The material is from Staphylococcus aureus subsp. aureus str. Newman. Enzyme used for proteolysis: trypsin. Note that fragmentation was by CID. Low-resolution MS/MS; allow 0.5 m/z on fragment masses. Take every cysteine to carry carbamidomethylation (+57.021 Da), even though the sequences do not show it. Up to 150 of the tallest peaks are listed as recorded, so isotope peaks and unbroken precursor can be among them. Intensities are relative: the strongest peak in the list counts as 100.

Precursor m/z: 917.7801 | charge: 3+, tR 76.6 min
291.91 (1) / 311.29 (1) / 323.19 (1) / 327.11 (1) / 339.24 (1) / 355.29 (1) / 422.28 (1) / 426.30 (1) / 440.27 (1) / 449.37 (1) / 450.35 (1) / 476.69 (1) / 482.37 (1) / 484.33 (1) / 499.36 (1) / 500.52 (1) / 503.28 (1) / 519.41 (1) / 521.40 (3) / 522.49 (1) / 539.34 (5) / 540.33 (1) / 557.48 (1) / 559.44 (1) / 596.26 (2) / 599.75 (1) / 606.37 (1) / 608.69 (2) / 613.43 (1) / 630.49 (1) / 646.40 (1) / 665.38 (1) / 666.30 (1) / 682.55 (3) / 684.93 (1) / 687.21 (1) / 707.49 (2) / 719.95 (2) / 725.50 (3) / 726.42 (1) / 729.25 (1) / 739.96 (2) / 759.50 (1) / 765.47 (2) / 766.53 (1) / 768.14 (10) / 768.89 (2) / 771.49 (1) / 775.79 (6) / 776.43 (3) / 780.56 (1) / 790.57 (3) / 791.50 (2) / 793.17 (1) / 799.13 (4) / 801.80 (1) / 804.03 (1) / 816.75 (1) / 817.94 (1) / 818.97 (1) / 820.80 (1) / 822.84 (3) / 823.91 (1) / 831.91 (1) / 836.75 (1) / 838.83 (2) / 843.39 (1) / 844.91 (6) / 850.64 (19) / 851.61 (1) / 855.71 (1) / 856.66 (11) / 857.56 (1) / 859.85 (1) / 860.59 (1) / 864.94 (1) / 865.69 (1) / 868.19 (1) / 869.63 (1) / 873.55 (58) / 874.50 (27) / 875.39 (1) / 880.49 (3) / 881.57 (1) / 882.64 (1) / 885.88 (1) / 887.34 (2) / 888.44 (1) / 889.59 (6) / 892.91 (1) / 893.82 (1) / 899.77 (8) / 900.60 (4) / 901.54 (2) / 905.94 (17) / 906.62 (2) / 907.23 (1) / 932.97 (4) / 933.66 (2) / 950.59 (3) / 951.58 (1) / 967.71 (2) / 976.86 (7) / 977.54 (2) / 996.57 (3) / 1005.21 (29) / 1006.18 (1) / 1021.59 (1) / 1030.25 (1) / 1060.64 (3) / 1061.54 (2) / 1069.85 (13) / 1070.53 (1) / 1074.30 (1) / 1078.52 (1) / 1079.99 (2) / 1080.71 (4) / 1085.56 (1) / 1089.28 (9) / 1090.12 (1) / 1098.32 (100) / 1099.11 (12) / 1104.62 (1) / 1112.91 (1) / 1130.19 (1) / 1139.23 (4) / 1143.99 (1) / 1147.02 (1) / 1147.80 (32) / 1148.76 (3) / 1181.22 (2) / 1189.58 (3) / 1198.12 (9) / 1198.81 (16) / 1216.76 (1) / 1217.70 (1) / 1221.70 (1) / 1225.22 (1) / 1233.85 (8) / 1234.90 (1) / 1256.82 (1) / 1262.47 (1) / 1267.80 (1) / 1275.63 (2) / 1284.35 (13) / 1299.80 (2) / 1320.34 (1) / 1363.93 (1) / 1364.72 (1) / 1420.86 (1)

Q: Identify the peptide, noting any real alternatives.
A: IATATVGEGSSNQGDFHEGLNFAGVHK[Label:13C(6)15N(2)]
How sure: very strong, 99%

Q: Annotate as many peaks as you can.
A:
950.59 y9+
682.55 y12++
739.96 y13++
889.59 y16++
932.97 y17++
1005.21 y19++
1069.85 y20++
1098.32 y21++
1147.80 y22++
1198.12 y23++
799.13 y23+++
1233.85 y24++
822.84 y24+++
1284.35 y25++
856.66 y25+++
1089.28 y21-H2O++
850.64 y25-H2O+++
539.34 b6-H2O+
725.50 b8-H2O+
768.14 y14++ or b16++
540.33 b6-H2O+ isotope
726.42 b8-H2O+ isotope
951.58 y9+ isotope

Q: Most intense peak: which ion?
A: The ion observed at m/z 1098.32 is y21++. It represents the last 21 residues (GEGSSNQGDFHEGLNFAGVHK), charge 2+.